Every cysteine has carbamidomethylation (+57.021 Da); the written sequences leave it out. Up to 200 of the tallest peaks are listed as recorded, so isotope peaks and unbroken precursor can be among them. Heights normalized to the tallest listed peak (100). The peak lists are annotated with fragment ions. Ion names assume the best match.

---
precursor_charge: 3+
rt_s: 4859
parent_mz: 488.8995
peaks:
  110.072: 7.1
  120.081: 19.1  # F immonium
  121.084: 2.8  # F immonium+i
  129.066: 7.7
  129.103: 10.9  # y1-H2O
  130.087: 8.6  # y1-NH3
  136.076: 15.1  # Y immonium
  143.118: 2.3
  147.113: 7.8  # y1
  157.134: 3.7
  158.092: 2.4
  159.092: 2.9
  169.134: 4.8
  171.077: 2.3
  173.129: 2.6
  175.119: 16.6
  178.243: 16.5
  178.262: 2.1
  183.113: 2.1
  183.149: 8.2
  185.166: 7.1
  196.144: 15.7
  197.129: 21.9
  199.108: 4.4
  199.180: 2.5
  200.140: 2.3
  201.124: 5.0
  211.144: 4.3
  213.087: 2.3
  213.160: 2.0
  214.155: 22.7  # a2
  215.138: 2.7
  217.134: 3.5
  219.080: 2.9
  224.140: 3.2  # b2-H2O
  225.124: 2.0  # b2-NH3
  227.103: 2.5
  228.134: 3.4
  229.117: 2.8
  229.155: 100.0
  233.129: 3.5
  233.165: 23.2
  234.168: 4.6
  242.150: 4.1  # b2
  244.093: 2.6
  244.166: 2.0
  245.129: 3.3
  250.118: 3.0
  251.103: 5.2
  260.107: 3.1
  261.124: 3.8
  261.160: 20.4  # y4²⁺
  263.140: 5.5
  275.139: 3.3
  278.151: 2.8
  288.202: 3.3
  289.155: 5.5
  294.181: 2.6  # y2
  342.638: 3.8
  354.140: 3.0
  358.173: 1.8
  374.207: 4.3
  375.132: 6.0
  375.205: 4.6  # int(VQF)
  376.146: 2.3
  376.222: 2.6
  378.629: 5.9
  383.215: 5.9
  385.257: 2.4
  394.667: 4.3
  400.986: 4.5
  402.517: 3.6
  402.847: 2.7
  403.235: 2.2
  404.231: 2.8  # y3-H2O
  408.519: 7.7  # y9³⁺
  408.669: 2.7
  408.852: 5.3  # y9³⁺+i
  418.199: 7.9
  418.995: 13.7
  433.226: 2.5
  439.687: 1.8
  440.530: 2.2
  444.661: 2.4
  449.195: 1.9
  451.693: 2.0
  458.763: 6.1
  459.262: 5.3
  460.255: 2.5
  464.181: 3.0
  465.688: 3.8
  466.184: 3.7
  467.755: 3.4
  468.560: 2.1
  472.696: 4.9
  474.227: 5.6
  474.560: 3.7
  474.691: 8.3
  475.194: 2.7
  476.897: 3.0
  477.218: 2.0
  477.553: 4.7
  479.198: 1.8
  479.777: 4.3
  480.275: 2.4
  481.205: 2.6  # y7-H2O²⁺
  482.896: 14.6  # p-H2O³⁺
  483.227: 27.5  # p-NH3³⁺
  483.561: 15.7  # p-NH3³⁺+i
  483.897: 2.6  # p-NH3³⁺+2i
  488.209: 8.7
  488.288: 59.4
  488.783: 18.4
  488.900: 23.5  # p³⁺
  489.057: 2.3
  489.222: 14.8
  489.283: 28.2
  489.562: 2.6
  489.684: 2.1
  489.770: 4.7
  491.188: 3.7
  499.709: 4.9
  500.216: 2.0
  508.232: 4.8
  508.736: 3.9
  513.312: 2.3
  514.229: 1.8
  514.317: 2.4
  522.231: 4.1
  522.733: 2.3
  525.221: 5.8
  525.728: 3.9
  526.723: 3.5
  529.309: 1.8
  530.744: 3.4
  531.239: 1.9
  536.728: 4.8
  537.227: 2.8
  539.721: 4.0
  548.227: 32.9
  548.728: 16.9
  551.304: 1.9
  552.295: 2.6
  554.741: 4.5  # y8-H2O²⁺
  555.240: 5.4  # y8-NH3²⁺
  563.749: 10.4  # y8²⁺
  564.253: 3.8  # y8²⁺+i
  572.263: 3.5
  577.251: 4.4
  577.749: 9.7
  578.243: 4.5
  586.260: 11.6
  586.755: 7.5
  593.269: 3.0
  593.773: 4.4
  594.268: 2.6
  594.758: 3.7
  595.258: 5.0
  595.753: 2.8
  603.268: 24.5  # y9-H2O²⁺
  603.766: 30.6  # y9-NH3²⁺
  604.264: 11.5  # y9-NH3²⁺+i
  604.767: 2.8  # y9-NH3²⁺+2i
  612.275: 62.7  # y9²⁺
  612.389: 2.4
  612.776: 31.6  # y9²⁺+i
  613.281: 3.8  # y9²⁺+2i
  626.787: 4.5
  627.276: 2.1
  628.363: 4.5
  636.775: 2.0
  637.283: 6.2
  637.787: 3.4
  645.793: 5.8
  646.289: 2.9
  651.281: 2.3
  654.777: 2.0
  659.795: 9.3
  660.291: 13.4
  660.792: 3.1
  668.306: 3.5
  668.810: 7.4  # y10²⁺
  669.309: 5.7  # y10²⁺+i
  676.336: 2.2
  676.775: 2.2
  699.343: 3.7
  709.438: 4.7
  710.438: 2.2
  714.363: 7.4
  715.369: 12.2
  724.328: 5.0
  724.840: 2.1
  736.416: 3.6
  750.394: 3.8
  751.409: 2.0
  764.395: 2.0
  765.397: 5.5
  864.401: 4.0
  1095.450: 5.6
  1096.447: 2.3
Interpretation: QIPFYEQVQFK and a calcium ion in place of two protons (+37.947 Da), position not fixed by the fragments [probable]

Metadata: Sampled organism(s): Moorella thermoacetica ATCC 39073. Sample conditions: strain: ATCC 39073. Proteins were digested with trypsin. Which instrument and fragmentation? Orbitrap Fusion Lumos and HCD.